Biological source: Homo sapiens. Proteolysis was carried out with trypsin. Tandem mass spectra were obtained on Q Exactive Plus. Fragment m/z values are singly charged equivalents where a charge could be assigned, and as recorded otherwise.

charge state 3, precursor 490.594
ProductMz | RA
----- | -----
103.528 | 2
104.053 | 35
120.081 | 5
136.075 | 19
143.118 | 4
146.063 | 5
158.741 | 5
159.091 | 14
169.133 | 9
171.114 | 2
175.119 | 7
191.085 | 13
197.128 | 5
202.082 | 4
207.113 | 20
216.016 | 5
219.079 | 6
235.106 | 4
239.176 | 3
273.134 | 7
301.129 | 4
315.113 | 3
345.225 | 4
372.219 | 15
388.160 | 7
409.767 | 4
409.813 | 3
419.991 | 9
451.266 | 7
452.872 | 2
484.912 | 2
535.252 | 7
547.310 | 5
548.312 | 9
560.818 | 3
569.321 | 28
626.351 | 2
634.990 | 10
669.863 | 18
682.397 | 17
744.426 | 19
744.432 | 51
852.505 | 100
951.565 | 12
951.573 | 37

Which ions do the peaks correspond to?
175.119 → y1 +R
345.225 → y3 +GL
569.321 → y5 +SH
682.397 → y6 +L
852.505 → y8 +GI
951.573 → y9 +V
626.351 → y11^2+ +NW
669.863 → y12^2+ +S
219.079 → b2 +MS
560.818 → y10-NH3^2+
315.113 → b3-H2O
191.085 → a2
143.118 → int(GI-CO)
171.114 → int(GI)
202.082 → int(SN)
273.134 → int(NW-CO)
301.129 → int(NW)
388.160 → int(SNW)
451.266 → int(ILSH)
104.053 → immonium M
159.091 → immonium W

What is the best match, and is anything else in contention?
MSNWVGILSHGLR (99%)